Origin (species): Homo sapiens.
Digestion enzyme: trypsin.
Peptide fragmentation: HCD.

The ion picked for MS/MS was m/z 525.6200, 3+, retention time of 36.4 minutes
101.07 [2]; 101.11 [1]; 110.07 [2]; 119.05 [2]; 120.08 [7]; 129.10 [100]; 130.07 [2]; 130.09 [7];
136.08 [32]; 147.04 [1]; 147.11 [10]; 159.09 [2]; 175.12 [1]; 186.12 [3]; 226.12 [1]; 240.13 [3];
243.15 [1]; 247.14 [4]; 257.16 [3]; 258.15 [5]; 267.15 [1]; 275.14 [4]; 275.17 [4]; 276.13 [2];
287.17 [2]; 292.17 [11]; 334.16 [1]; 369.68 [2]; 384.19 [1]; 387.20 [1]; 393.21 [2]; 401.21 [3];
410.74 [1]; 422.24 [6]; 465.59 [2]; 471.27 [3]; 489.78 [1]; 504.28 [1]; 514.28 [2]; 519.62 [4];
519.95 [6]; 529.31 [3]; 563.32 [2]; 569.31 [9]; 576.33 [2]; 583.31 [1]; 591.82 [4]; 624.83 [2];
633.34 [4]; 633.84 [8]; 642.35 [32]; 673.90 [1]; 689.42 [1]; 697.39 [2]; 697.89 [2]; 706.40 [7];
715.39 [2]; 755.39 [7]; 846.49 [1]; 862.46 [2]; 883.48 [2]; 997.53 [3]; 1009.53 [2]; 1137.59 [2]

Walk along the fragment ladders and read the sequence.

Precursor at m/z 525.6200 and 3+, hence neutral mass 1573.838 Da.

Reading the y ions from the C-terminus, with water plus a proton (19.018) as the start:
y1 147.11: +128.09 = K
y2 275.17: +128.06 = Q
y3 422.24: +147.07 = F
y4 569.31: +147.07 = F
y5 755.39: +186.08 = W
y6 883.48: +128.09 = K
y7 997.53: +114.05 = N
Whole peptide (MH+) minus the last y ion: 577.32 = an unresolved gap

The b series is read from the N-terminus and starts from a proton (1.007):
b2 292.17: +291.16 = a gap consistent with K + Y
b3 393.21: +101.04 = T

Between the cleavages of b 393.21 and y 997.53, by the precursor mass: 185.11 = a gap consistent with G + K

Reading, N- to C-terminus: <291.16>T<185.11>NKWFFQK (unresolved stretches are given as masses).

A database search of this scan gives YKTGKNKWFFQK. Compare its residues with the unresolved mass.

The gap of 291.16 is YK, calculated 291.158.
The gap of 185.11 is GK, calculated 185.116.
Calculated mass 1573.841 Da; observed 1573.838 Da.

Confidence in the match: near certain, 99%
Ions assigned: immonium Q at 101.07, immonium K at 101.11, immonium F at 120.08, y1-H2O at 129.10, y1-NH3 at 130.09, immonium Y at 136.08, y1 at 147.11, immonium W at 159.09, int GK at 186.12, int KN at 243.15, y2-H2O at 257.16, y2-NH3 at 258.15, b2-NH3 at 275.14, y2 at 275.17, int FQ at 276.13, int KTG at 287.17, b2 at 292.17, int WF at 334.16, y5-NH3²⁺ at 369.68, b3 at 393.21, int TGKN at 401.21, b7²⁺ at 410.74, y3 at 422.24, y11³⁺ at 471.27, p-H2O³⁺ at 519.62, p-NH3³⁺ at 519.95, y8²⁺ at 563.32, y4 at 569.31, y9-NH3²⁺ at 583.31, y9²⁺ at 591.82, y10-H2O²⁺ at 633.34, y10-NH3²⁺ at 633.84, y10²⁺ at 642.35, y11-H2O²⁺ at 697.39, y11-NH3²⁺ at 697.89, y11²⁺ at 706.40, y5 at 755.39, y6 at 883.48, y7 at 997.53